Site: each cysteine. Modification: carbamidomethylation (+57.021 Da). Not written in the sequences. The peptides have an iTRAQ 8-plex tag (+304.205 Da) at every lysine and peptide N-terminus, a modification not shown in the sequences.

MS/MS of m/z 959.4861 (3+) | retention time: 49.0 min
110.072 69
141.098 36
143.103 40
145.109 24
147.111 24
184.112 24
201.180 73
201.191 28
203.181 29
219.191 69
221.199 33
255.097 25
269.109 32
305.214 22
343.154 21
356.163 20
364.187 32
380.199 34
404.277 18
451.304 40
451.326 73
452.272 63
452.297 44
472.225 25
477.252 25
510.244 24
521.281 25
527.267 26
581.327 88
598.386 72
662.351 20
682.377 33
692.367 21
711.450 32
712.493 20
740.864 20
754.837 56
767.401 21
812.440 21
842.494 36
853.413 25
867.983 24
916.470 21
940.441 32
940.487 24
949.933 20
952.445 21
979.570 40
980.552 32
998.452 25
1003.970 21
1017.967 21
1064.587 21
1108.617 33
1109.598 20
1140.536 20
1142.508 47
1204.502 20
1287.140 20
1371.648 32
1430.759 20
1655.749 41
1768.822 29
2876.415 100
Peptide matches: {"FETEESN[Deamidated]GTAHFLEHMIFK": "98%"}
PTMs: deamidation on N7
Monoisotopic mass: 2875.4312 Da
Matched intensity: 34%
Bonds covered: 12 of 18
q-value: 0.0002
Peak assignments:
ion	m/z
Imm-H	110.072
whole tag	305.214
y1+	451.326
b2+	581.327
y2+	598.386
b3+	682.377
b11++	754.837
y12++	867.983
y13-H2O++	916.470
b5+	940.441
y5+	979.570
b15++	1017.967
y6+	1108.617
b7+	1142.508
b10+	1371.648
b12+	1655.749
b13+	1768.822

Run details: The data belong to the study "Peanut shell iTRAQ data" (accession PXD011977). Organism(s): Arachis hypogaea. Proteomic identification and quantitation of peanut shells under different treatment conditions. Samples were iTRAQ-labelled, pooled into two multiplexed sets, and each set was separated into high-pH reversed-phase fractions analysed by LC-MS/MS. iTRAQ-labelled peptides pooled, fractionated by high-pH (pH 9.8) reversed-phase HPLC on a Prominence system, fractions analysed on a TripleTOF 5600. Experimental condition: run type: fraction series; material: shell; extract: high-pH reversed-phase peptide fraction; itraq channels: mixed treatment conditions. Peptides were generated by digestion with trypsin. Measured on TripleTOF 5600.